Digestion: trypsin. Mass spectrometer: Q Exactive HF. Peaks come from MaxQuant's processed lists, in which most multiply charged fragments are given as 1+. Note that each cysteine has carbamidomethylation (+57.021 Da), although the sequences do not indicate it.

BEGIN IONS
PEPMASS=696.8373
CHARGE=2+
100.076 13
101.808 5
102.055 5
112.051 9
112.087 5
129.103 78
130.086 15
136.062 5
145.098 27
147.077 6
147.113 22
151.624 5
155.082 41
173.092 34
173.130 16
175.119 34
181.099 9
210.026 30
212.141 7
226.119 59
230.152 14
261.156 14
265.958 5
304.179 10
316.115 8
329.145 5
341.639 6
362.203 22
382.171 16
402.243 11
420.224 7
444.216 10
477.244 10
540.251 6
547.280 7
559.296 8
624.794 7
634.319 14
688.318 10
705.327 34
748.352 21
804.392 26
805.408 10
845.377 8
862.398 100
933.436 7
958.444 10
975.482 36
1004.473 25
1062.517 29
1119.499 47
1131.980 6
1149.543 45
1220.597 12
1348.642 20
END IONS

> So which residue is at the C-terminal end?
K = lysine.

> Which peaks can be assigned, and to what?
147.113 y1+ +K | 261.156 y2+ +N | 362.203 y3+ +T | 547.280 y5+ +NA | 634.319 y6+ +S | 748.352 y7+ +N | 862.398 y8+ +N | 975.482 y9+ +I | 1062.517 y10+ +S | 1149.543 y11+ +S | 1220.597 y12+ +A | 173.092 b2+ +AT | 129.103 y1-H2O+ | 130.086 y1-NH3+ | 845.377 y8-NH3+ | 958.444 y9-NH3+ | 155.082 b2-H2O+ | 226.119 b3-H2O+ | 145.098 a2+ | 688.318 precursor-NH3++

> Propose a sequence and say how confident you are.
ATASSINNSNATNK
Est. probability: 0.99

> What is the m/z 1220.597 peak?
Ion y12+ is the peak at m/z 1220.597: the last 12 residues (ASSINNSNATNK), charge 1+.

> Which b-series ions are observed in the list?
b2.

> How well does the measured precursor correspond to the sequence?
The calculated value is m/z 696.8393, and the resulting error is -2.9 ppm.